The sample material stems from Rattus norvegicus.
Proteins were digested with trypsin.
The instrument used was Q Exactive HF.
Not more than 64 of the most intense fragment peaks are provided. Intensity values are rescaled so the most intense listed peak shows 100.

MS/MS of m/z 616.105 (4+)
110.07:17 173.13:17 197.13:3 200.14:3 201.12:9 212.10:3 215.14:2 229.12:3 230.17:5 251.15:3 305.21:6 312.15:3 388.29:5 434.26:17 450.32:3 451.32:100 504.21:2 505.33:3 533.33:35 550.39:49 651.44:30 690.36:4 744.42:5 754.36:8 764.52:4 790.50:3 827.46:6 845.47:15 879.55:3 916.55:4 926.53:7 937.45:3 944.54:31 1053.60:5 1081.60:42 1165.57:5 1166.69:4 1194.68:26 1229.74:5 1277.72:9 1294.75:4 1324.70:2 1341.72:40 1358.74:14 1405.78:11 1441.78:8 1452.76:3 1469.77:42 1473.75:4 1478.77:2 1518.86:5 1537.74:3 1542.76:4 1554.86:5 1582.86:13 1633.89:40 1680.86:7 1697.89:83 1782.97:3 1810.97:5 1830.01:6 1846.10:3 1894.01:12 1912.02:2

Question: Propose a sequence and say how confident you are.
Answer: (tmtpro)-EVPNTVHLM(ox)QLDITVK(tmtpro) (0.99)

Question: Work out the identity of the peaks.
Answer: 451.32 = y(1)+ | 550.39 = y(2)+ | 651.44 = y(3)+ | 764.52 = y(4)+ | 879.55 = y(5)+ | 434.26 = b(1)+ | 533.33 = b(2)+ | 744.42 = b(4)+ | 845.47 = b(5)+ | 944.54 = b(6)+ | 1081.60 = b(7)+ | 1194.68 = b(8)+ | 1341.72 = b(9)+ | 1469.77 = b(10)+ | 1582.86 = b(11)+ | 1697.89 = b(12)+ | 1810.97 = b(13)+ | 1912.02 = b(14)+ | 827.46 = b(5)-H2O+ | 926.53 = b(6)-H2O+ | 1277.72 = b(9)-CH4SO+ | 1324.70 = b(9)-NH3+ | 1405.78 = b(10)-CH4SO+ | 1452.76 = b(10)-NH3+ | 1518.86 = b(11)-CH4SO+ | 1633.89 = b(12)-CH4SO+ | 1680.86 = b(12)-NH3+ | 1894.01 = b(14)-H2O+ | 505.33 = a(2)+ | 916.55 = a(6)+ | 1053.60 = a(7)+ | 1166.69 = a(8)+ | 1441.78 = a(10)+ | 1554.86 = a(11)+ | 1782.97 = a(13)+ | 173.13 = internal TV-CO | 197.13 = internal VP | 201.12 = internal TV | 212.10 = internal PN | 215.14 = internal IT | 229.12 = internal LD | 251.15 = internal HL | 504.21 = internal M(ox)QLD | 110.07 = H immonium | 305.21 = whole tag

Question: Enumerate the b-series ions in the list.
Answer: b1, b2, b4, b5, b6, b7, b8, b9, b10, b11, b12, b13 and b14.